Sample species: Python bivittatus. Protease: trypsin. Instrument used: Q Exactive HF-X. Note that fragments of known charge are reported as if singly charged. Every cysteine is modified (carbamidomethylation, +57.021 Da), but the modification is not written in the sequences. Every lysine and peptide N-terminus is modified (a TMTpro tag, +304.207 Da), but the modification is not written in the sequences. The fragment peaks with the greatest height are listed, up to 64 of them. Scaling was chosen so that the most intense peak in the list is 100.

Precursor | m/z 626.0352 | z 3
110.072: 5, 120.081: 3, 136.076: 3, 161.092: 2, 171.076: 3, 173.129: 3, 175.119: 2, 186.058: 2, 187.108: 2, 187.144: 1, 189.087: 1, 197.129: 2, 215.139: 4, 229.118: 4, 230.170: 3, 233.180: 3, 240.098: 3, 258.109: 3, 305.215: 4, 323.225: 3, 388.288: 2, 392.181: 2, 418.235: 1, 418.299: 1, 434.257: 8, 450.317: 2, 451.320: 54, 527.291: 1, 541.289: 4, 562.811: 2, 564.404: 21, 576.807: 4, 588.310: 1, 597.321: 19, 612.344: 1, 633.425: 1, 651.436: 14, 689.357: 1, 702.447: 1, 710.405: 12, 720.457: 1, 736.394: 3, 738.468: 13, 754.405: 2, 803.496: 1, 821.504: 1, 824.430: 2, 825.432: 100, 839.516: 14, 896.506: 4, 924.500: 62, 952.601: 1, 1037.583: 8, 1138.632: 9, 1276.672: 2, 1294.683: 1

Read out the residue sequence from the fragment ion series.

The precursor appears at m/z 626.0352 with charge 3+; its neutral mass is 1875.084 Da.

y ions: C-terminus first, starting mass water plus a proton (19.018):
y1 451.320: +432.302 = K(+304.21)
y2 564.404: +113.084 = L/I
y3 651.436: +87.032 = S
y4 738.468: +87.032 = S
y5 839.516: +101.048 = T
y6 952.601: +113.085 = L/I
From the final y ion to the whole peptide (MH+): 923.49 = a gap, left open

The b ladder begins at 1.007 (a proton) and is read from the N-terminus:
b1 434.257: +433.250 = E with the terminal +304.21
b2 597.321: +163.064 = Y
b3 710.405: +113.084 = L/I
b4 825.432: +115.027 = D
b5 924.500: +99.068 = V
b6 1037.583: +113.083 = L/I
b7 1138.632: +101.049 = T

The matched sequence, EYIDVITSSIK, has a theoretical mass of 1875.085 Da. Caveat: nothing in these steps tells L from I.

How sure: near certain, 99%
Annotation: 136.076 is imm Y | 161.092 is int. TS-CO | 171.076 is int. TS-H2O | 187.144 is int. IT-CO | 189.087 is int. TS | 197.129 is int. IT-H2O | 215.139 is int. IT | 229.118 is int. ID | 305.215 is intact tag | 392.181 is int. YID | 434.257 is b1 | 451.320 is y1 | 564.404 is y2 | 597.321 is b2 | 633.425 is y3-H2O | 651.436 is y3 | 710.405 is b3 | 720.457 is y4-H2O | 738.468 is y4 | 821.504 is y5-H2O | 825.432 is b4 | 839.516 is y5 | 896.506 is a5 | 924.500 is b5 | 952.601 is y6 | 1037.583 is b6 | 1138.632 is b7 | 1294.683 is b9-H2O